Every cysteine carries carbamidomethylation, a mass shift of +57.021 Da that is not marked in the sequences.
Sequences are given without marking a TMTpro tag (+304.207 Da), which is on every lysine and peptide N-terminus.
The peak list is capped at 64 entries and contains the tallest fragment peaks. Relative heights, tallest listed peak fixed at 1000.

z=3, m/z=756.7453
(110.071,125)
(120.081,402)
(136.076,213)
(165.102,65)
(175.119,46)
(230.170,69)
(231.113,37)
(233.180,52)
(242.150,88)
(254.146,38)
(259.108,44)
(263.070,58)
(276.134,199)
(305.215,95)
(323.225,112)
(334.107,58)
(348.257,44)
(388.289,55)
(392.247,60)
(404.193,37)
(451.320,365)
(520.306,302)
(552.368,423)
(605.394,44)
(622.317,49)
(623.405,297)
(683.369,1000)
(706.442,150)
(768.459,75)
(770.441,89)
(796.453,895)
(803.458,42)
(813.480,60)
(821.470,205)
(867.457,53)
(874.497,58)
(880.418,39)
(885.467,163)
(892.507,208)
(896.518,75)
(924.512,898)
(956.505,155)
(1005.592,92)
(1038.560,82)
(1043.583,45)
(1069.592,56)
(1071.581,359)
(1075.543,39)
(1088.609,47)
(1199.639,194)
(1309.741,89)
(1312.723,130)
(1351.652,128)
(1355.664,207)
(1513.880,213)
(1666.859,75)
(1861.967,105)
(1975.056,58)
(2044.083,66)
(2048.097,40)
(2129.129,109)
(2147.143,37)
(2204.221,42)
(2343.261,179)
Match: SQYLQFQLADM[Oxidation]ATK 99%
Precursor mass error: +1.0 ppm; Intensity explained: 75%; Bond coverage: 13 of 13; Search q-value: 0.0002; Measured neutral mass: 2267.214 Da
Peak assignments:
(110.071,125) ?
(120.081,402) imm F
(136.076,213) imm Y
(165.102,65) ?
(175.119,46) ?
(230.170,69) ?
(231.113,37) ?
(233.180,52) ?
(242.150,88) LQ internal
(254.146,38) ?
(259.108,44) ?
(263.070,58) DM[Oxidation] internal
(276.134,199) QF internal
(305.215,95) whole tag
(323.225,112) ?
(334.107,58) ADM[Oxidation] internal
(348.257,44) ?
(388.289,55) ?
(392.247,60) b1
(404.193,37) QFQ internal
(451.320,365) y1
(520.306,302) b2
(552.368,423) y2
(605.394,44) y3-H2O
(622.317,49) ?
(623.405,297) y3
(683.369,1000) b3
(706.442,150) y4-CH4SO
(768.459,75) a4
(770.441,89) y4
(796.453,895) b4
(803.458,42) ?
(813.480,60) ?
(821.470,205) y5-CH4SO
(867.457,53) y5-H2O
(874.497,58) ?
(880.418,39) ?
(885.467,163) y5
(892.507,208) y6-CH4SO
(896.518,75) a5
(924.512,898) b5
(956.505,155) y6
(1005.592,92) y7-CH4SO
(1038.560,82) ?
(1043.583,45) a6
(1069.592,56) y7
(1071.581,359) b6
(1075.543,39) ?
(1088.609,47) ?
(1199.639,194) b7
(1309.741,89) ?
(1312.723,130) b8
(1351.652,128) ?
(1355.664,207) ?
(1513.880,213) ?
(1666.859,75) ?
(1861.967,105) ?
(1975.056,58) ?
(2044.083,66) ?
(2048.097,40) ?
(2129.129,109) ?
(2147.143,37) ?
(2204.221,42) ?
(2343.261,179) ?

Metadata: This sample is of Rattus norvegicus origin. Young adult (8 weeks) and aged (70 weeks) rats received ethanol or water by gavage every other day ten times, then were tested for spatial memory and behavioral flexibility. Hippocampal proteomes and phosphoproteomes were compared between ethanol- and water-treated rats within each age group using TMTpro multiplexing, with one plex per age group fractionated into many runs. Conditions of this sample: material: hippocampus; time: aged (70 weeks old at start); tmt mix: ethanol gavage and water gavage rats; fraction: 9. Proteolytic enzyme: trypsin. The experiment used Q Exactive HF as its mass spectrometer.